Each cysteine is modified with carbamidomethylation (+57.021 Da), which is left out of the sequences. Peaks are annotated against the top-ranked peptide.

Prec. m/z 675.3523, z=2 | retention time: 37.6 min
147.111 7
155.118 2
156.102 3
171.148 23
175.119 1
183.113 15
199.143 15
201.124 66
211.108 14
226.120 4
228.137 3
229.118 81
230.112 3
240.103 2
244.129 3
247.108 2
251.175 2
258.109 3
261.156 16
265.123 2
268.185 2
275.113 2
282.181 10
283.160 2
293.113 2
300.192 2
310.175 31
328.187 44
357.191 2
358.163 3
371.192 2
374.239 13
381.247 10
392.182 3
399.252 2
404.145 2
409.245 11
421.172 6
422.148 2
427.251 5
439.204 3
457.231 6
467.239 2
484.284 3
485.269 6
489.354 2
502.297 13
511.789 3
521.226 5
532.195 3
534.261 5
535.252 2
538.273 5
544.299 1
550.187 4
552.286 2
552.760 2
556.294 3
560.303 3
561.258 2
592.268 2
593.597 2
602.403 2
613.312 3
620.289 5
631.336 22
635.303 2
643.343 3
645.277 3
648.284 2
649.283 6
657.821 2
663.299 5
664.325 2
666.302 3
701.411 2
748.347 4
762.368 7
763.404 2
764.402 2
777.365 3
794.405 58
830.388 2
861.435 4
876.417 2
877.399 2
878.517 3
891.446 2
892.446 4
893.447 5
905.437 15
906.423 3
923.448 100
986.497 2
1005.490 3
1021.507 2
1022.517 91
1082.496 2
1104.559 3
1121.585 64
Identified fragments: {"y1": 147.111, "y2": 261.156, "y3": 374.239, "y4": 502.297, "y5": 631.336, "y6": 794.405, "y7": 923.448, "y8": 1022.517, "y9": 1121.585, "b2": 229.118, "b3": 328.187, "b4": 427.251, "b5": 556.294, "y2-17": 244.129, "y4-18": 484.284, "y4-17": 485.269, "y6-17": 777.365, "y7-18": 905.437, "y7-17": 906.423, "y8-17": 1005.490, "y9-17": 1104.559, "y9-18^2": 552.286, "b2-18": 211.108, "b3-18": 310.175, "b4-18": 409.245, "b7-18": 830.388, "a2": 201.124, "a3": 300.192, "int. VV-28": 171.148, "int. VV": 199.143, "int. EQ-28": 230.112, "int. EQ": 258.109, "int. EY": 293.113, "int. EQL": 371.192, "int. VEY": 392.182, "int. YEQ": 421.172, "int. VEYE": 521.226}
Putative peptide: EVVVEYEQLNK - very strong
Calculated monoisotopic mass: 1348.6874 Da; Mass error: +1.9 ppm; Explained intensity: 79%; Bonds covered: 9 of 10; Species: Toxoplasma gondii; Stretches of unproven order: E1-V2

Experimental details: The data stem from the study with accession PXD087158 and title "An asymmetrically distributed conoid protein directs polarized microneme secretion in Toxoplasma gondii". The sample was taken from Toxoplasma gondii ME49. Proximity-labelling proteomics in Toxoplasma gondii to map protein neighbourhoods of the inner conoid. CF5-TurboID samples were compared with cytosolic TurboID controls, and N- and C-terminal ICAT TurboID fusions were compared with matching controls, with two to three biological replicates each. The sample: extract: streptavidin enrichment of biotinylated proteins, in-gel tryptic digest. For digestion, trypsin was used.